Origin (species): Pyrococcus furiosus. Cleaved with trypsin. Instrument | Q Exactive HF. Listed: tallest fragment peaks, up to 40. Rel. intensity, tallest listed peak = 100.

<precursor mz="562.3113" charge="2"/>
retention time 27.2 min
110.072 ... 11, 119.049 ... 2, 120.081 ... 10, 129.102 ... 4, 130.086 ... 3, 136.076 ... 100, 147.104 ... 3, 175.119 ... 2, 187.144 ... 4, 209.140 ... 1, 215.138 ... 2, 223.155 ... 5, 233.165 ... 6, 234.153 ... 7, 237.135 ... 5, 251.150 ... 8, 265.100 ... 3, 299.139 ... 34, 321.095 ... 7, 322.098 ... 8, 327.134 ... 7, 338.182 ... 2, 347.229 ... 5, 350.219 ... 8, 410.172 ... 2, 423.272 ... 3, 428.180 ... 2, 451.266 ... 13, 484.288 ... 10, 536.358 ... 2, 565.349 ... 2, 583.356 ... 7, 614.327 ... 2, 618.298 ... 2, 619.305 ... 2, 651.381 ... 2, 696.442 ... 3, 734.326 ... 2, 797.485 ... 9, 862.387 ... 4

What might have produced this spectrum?
YYTIVHISK
Confidence: firm

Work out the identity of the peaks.
347.229 = y3; 484.288 = y4; 583.356 = y5; 696.442 = y6; 797.485 = y7; 327.134 = b2; 428.180 = b3; 129.102 = y1-H2O; 130.086 = y1-NH3; 565.349 = y5-H2O; 410.172 = b3-H2O; 299.139 = a2; 187.144 = internal TI-CO; 209.140 = internal VH-CO; 215.138 = internal TI; 223.155 = internal HI-CO; 237.135 = internal VH; 251.150 = internal HI; 338.182 = internal HIS; 350.219 = internal IVH; 451.266 = internal TIVH; 110.072 = imm. H; 136.076 = imm. Y

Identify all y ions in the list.
y3, y4, y5, y6 and y7.

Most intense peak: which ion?
Assignment for m/z 136.076: imm. Y, i.e. the immonium ion of tyrosine.